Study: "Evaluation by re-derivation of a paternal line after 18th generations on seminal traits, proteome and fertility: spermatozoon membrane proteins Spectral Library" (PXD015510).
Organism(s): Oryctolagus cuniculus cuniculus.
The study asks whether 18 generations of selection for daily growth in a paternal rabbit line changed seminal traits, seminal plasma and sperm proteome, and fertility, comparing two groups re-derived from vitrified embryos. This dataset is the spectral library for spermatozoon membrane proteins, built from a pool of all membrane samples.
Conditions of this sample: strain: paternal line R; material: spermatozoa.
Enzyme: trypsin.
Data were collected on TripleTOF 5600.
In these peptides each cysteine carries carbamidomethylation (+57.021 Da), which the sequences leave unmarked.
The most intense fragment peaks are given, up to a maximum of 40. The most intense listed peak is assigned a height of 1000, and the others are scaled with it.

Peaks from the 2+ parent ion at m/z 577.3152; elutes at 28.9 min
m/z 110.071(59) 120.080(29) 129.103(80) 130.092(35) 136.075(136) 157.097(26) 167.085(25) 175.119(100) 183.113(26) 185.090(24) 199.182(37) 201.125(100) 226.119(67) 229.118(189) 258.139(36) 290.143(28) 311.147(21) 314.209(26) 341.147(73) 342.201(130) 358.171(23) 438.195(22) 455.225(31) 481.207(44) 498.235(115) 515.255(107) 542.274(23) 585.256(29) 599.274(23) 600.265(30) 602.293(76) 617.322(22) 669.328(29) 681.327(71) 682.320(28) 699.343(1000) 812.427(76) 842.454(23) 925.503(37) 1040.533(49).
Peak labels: y1+ 175.119; y2+ 290.143; y4+ 515.255; y5+ 602.293; y6+ 699.343; y7+ 812.427; y8+ 925.503; y9+ 1040.533; b2+ 229.118; b3+ 342.201; y4-NH3+ 498.235; y5-NH3+ 585.256; y6-H2O+ 681.327; y6-NH3+ 682.320; a2+ 201.125; a3+ 314.209; int. PS-CO 157.097; int. PS 185.090; int. PQ 226.119; int. PQD 341.147
Plausible peptides:
* IDIIPSPQDR - 50%
* LDIIPSPQDR - 50%